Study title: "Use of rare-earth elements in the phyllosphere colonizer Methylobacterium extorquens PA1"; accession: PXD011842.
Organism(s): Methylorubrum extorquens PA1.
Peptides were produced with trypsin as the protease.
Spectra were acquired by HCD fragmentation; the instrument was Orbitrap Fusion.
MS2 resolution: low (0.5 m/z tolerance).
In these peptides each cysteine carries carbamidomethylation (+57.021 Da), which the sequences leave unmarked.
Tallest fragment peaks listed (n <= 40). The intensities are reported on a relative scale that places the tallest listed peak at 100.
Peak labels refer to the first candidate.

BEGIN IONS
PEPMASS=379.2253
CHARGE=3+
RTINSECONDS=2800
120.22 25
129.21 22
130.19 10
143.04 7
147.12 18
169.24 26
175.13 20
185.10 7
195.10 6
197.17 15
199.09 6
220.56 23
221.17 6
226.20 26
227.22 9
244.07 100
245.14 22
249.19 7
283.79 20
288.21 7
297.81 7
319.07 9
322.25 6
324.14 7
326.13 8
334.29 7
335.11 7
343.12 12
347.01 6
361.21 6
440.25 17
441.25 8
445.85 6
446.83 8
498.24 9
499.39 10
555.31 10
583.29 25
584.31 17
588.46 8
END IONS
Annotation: 147.12 (y_1); 244.07 (y_2); 343.12 (y_3); 440.25 (y_4); 185.10 (b_2); 322.25 (b_3); 583.29 (b_6); 446.83 (b_9 2+); 326.13 (y_3-NH3); 361.21 (b_4-H2O)
Match: LAHGFGLPVPK - secure, 99%
PTMs: none; Calculated mass: 1134.6550 Da; Explained intensity: 36%; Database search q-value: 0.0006; Precursor neutral mass: 1134.654 Da; Order not shown by the fragments: L1-A2, G4-G6